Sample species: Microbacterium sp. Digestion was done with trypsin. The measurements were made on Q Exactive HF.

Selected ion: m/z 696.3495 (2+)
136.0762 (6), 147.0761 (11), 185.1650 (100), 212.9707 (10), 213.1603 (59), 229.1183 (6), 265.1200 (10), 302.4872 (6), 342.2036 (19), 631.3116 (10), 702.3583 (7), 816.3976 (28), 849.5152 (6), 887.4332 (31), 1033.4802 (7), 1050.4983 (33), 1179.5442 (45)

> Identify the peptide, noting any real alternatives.
IVEYANANRVDQ
Conf.: 99%

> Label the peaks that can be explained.
136.0762 imm Y; 147.0761 y(1); 185.1650 a(2); 213.1603 b(2); 229.1183 internal VE; 342.2036 b(3); 631.3116 y(5); 702.3583 y(6); 816.3976 y(7); 887.4332 y(8); 1033.4802 y(9)-NH3; 1050.4983 y(9); 1179.5442 y(10)

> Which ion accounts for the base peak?
The m/z 185.1650 peak is a(2), meaning the first 2 residues (IV), charge 1+, minus CO.

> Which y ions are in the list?
y1, y5, y6, y7, y8, y9 and y10.